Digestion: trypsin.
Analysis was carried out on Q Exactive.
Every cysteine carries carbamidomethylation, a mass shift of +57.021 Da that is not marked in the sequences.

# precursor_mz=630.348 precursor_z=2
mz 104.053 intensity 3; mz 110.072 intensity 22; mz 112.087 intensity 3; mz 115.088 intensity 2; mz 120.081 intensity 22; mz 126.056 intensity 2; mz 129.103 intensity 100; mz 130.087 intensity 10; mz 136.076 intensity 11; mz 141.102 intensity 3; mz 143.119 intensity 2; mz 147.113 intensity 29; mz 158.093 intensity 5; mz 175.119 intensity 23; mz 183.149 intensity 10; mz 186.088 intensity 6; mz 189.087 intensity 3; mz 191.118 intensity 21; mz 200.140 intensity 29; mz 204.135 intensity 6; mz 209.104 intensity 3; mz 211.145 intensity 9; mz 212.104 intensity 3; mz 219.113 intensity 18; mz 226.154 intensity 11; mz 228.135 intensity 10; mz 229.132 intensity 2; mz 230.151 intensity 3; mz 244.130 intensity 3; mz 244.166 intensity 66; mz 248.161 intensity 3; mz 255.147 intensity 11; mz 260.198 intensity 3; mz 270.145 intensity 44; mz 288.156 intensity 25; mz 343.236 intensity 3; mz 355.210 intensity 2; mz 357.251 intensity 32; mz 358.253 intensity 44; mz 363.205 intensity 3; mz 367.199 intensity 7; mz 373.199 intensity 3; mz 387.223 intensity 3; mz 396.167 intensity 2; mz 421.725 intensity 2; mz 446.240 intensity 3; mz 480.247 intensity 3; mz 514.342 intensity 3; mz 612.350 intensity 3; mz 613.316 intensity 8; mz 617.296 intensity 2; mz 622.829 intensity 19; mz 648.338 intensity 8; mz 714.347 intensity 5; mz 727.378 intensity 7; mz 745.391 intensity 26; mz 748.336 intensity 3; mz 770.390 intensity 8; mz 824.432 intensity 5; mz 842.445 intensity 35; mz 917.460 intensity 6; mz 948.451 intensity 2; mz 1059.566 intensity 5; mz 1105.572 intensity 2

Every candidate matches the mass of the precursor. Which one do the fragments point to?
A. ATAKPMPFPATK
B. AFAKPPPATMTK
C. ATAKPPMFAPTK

Answer: B
The number of matched b and y ions is 3 for A, 10 for B and 3 for C.

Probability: 99%
Annotated peaks: 129.103 y1-H2O | 270.145 int PAT | 842.445 y8 | 147.113 y1 | 745.391 y7 | 120.081 imm F | 191.118 a2 | 219.113 b2 | 130.087 y1-NH3 | 648.338 y6 | 367.199 int PPAT | 727.378 y7-H2O | 824.432 y8-H2O | 104.053 imm M | 230.151 y2-H2O | 612.350 b6 | 248.161 y2 | 363.205 int PPPA | 373.199 y7++ | 480.247 y4 | 421.725 y8++